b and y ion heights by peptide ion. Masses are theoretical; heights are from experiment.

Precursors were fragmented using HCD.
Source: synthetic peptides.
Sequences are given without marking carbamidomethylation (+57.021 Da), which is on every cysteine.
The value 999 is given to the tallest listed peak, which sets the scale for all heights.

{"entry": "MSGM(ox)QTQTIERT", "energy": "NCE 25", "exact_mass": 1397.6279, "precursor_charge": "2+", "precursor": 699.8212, "peaks": {"219.080": [719, "b2"], "276.101": [280, "b3"], "276.167": [649, "y2"], "405.209": [999, "y3"], "423.137": [400, "b4"], "518.293": [430, "y4"], "551.195": [170, "b5"], "590.785": [380, "y10++"], "619.341": [899, "y5"], "640.292": [889, "b11++"], "747.400": [589, "y6"], "780.302": [220, "b7"], "848.447": [859, "y7"], "976.506": [529, "y8"], "994.433": [210, "b9"], "1180.563": [599, "y10"]}}

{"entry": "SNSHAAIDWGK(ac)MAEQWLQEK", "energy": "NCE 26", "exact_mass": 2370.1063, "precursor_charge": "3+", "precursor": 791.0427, "peaks": {"147.113": [180, "y1"], "276.155": [230, "y2"], "404.214": [410, "y3"], "497.210": [100, "b5"], "517.298": [340, "y4"], "568.247": [170, "b6"], "581.782": [40, "y9++"], "605.286": [609, "b11++"], "666.834": [40, "y10++"], "670.806": [130, "b12++"], "681.331": [270, "b7"], "703.377": [500, "y5"], "706.325": [130, "b13++"], "770.846": [50, "b14++"], "788.385": [40, "y12++"], "796.358": [400, "b8"], "831.436": [290, "y6"], "927.915": [160, "b16++"], "960.479": [569, "y7"], "982.438": [210, "b9"], "1031.516": [999, "y8"], "1039.459": [220, "b10"], "1162.556": [759, "y9"], "1209.565": [380, "b11"], "1340.605": [70, "b12"], "1389.683": [50, "y11"]}}

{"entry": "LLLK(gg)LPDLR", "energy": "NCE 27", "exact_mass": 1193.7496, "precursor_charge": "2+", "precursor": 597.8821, "peaks": {"175.119": [50, "y1"], "227.175": [529, "b2"], "288.203": [729, "y2"], "340.259": [100, "b3"], "403.230": [30, "y3"], "428.256": [140, "y6++"], "484.798": [999, "y7++"], "500.283": [789, "y4"], "541.340": [260, "y8++"], "582.397": [280, "b4"], "613.367": [739, "y5"], "695.481": [400, "b5"], "855.505": [579, "y6"], "907.561": [130, "b7"], "968.589": [599, "y7"], "1020.645": [20, "b8"], "1081.673": [30, "y8"]}}

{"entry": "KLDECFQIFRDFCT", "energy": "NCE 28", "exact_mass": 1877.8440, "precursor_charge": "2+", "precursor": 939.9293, "peaks": {"242.186": [300, "b2"], "280.096": [399, "y2"], "357.213": [599, "b3"], "427.165": [100, "y3"], "486.256": [200, "b4"], "646.286": [100, "b5"], "669.337": [200, "b10++"], "698.293": [500, "y5"], "726.851": [699, "b11++"], "793.355": [300, "b6"], "800.385": [599, "b12++"], "845.361": [899, "y6"], "880.400": [999, "b13++"], "921.413": [300, "b7"], "958.445": [599, "y7"], "1034.498": [300, "b8"], "1086.504": [500, "y8"], "1181.566": [200, "b9"], "1233.572": [399, "y9"], "1393.603": [300, "y10"], "1522.645": [100, "y11"]}}

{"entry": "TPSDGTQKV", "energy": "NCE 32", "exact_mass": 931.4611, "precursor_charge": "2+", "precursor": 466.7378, "peaks": {"118.086": [80, "y1"], "199.108": [380, "b2"], "246.181": [410, "y2"], "286.140": [80, "b3"], "374.240": [90, "y3"], "401.167": [90, "b4"], "408.198": [100, "b8++"], "416.214": [999, "y8++"], "458.188": [80, "b5"], "532.309": [190, "y5"], "647.336": [220, "y6"], "687.294": [70, "b7"], "734.368": [789, "y7"], "831.421": [250, "y8"]}}

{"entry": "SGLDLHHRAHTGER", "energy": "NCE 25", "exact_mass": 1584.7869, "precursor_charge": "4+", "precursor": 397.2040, "peaks": {"145.061": [80, "b2"], "175.119": [30, "y1"], "258.145": [10, "b3"], "321.834": [20, "y8+++"], "361.183": [30, "y3"], "367.520": [140, "y9+++"], "373.172": [10, "b4"], "405.215": [220, "y10+++"], "413.718": [60, "y7++"], "443.557": [380, "y11+++"], "462.231": [40, "y4"], "481.252": [599, "y12+++"], "482.247": [360, "y8++"], "494.260": [100, "b9++"], "500.259": [999, "y13+++"], "550.776": [160, "y9++"], "599.290": [10, "y5"], "607.318": [50, "y10++"], "664.832": [140, "y11++"], "670.327": [20, "y6"]}}